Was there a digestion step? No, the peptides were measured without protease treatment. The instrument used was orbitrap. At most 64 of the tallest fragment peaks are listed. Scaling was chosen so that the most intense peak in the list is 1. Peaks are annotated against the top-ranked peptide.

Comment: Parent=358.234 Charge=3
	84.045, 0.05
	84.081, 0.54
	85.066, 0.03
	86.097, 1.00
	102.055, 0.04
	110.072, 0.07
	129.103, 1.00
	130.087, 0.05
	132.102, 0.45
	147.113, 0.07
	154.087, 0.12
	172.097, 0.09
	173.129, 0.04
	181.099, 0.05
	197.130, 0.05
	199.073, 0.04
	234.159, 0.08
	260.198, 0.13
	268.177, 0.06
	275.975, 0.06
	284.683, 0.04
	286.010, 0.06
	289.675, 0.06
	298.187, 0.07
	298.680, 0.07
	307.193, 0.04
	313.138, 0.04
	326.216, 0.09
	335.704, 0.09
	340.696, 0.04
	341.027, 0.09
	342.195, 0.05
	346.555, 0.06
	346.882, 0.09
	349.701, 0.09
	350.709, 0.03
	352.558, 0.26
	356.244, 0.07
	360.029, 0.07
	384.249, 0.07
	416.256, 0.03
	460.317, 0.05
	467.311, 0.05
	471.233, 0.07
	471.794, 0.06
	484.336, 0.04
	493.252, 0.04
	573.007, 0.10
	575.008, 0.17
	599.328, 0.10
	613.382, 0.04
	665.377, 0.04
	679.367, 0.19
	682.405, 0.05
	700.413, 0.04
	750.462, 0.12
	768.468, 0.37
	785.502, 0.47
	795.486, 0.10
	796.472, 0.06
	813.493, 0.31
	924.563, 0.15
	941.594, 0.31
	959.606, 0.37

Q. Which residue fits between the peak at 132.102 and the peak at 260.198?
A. Difference 128.096, in line with lysine (K) (residue mass 128.095).

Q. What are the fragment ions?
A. Imm-E-H2O at 84.045, Imm-K-NH3 at 84.081, Imm-L/I at 86.097, Imm-E at 102.055, y1+ at 132.102, b4-NH3++ at 234.159, y2+ at 260.198, b2-NH3+ at 268.177, b5-H2O++ at 298.187, b5-NH3++ at 298.680, b5++ at 307.193, b6-NH3++ at 342.195, b6++ at 350.709, p-NH3+++ at 352.558, b3+ at 356.244, y4+ at 460.317, b4-NH3+ at 467.311, b4+ at 484.336, b5+ at 613.382, b6-H2O+ at 682.405, b6+ at 700.413, a7+ at 785.502, b7-H2O+ at 795.486, b7-NH3+ at 796.472, b7+ at 813.493, b8-NH3+ at 924.563, b8+ at 941.594

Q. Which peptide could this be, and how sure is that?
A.
1. KRAKESIKL (0.99)